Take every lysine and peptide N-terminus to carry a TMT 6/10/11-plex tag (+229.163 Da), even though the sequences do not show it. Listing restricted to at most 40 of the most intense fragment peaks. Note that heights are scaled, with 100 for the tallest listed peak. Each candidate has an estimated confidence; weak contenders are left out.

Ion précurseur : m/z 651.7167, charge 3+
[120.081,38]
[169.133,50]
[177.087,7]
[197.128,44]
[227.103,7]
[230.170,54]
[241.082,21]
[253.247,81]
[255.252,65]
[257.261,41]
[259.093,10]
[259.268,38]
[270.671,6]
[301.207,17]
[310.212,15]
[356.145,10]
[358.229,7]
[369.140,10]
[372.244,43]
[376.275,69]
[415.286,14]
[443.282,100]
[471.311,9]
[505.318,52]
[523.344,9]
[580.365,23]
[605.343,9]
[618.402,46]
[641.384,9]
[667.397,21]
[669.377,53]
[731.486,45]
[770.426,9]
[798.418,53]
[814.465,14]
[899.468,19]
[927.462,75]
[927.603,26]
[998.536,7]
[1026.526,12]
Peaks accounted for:
mz,ion
376.275,y1 +K
505.318,y2 +E
618.402,y3 +L
731.486,y4 +L
927.603,y6 +PV
301.207,b1 +A
372.244,b2 +A
443.282,b3 +A
669.377,b5 +PE
798.418,b6 +E
927.462,b7 +E
1026.526,b8 +V
415.286,a3
641.384,a5
770.426,a6
899.468,a7
998.536,a8
169.133,internal VP-28
197.128,internal VP
227.103,internal PE
241.082,internal EE-18
259.093,internal EE
310.212,internal PVL
356.145,internal PEE
230.170,intact tag
Sequences that fit: {"AAAPEEEVPVLLEK": "firm"}
Modifications: only the fixed ones
Chemical formula: C83[13C]8H151N17[15N]2O27
Matched intensity: 69%
Backbone bonds with an ion: 11 of 13
From protein: C2H2-type domain-containing protein (KIW84_011028, A0A9D4YMH2)
Protein positions: 205-218
Protein's organism: Pisum sativum
Measured neutral mass: 1952.128 Da
Residues the ladder does not order: P4-E5, P9-V10

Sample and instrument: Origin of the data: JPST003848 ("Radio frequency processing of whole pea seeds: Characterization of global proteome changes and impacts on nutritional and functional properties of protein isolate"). The sample material stems from Lathyrus oleraceus subsp. oleraceus. Sample conditions: material: seed protein isolate. Protein digestion was performed with trypsin. Analysis was carried out on Q Exactive.